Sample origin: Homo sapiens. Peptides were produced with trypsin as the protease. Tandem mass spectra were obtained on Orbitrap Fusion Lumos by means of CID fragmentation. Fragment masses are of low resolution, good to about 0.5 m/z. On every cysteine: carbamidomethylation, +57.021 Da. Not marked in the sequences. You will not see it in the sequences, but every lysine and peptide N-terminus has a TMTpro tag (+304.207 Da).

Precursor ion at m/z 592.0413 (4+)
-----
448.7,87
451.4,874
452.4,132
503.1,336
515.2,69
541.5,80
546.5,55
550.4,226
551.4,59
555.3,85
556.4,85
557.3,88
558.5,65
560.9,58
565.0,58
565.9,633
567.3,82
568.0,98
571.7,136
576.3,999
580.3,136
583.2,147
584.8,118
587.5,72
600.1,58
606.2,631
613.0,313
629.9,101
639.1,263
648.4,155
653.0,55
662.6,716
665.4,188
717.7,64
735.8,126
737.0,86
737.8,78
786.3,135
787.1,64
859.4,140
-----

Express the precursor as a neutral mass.
2364.136 Da. Working: subtract the proton mass 1.00728 from the m/z, then multiply by 4.

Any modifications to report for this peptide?
Yes. On the peptide: oxidation on M2.

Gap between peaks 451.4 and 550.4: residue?
A difference of 99.0 is observed; it matches valine (V), residue mass 99.1.

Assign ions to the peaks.
* 451.4 = y(1)
* 550.4 = y(2)
* 665.4 = y(3)
* 448.7 = y(8)^3+
* 503.1 = y(9)^3+
* 541.5 = y(10)^3+
* 859.4 = b(4)
* 580.3 = b(6)^2+
* 786.3 = b(9)^2+
* 606.2 = b(11)^3+
* 639.1 = b(12)^3+
* 648.4 = y(3)-NH3
* 452.4 = y(1) M+1
* 551.4 = y(2) M+1

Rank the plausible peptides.
YM[+15.9949]EDYHQFHEDVK (secure)

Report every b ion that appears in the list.
b4, b6, b9, b11 and b12.